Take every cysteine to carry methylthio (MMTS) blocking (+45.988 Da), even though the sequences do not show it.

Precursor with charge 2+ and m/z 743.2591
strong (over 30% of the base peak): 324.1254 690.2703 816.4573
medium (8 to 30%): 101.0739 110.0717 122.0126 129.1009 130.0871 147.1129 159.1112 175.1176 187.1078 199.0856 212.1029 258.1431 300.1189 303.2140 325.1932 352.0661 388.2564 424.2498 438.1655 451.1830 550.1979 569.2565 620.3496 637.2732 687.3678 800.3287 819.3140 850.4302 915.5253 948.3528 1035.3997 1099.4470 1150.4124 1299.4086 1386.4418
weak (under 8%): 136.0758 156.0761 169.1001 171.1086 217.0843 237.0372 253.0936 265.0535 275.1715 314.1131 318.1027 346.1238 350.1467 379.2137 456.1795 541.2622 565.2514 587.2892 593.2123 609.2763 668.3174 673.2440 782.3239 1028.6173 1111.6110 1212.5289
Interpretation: VSCDSEEPGPDCR
Confidence: secure, 99%
Modified residues: only the fixed ones | Chemical formula: C55H88N16O24S4 | Precursor error: -0.3 ppm | Share of listed intensity explained: 24% | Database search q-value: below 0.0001 | From protein: Fascin (FSCN1, D5LPR1) | Position in protein: 76-88 | Organism: Gallus gallus | Order not shown by the fragments: D4-S5, G9-C12
Peak annotations: 690.2703: y6, 159.1112: a2, 175.1176: y1, 187.1078: b2, 819.3140: y7, 1299.4086: y11, 1150.4124: y10, 948.3528: y8, 1386.4418: y12, 593.2123: y5, 169.1001: b2-H2O, 346.1238: internal-SEE, 673.2440: y6-NH3

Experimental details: Taxon: Gallus gallus. Experimental condition: strain: specific-pathogen-free White Leghorn; material: spleen; time: 4 days post-infection. The enzyme used for digestion was trypsin. Data were collected on Q Exactive.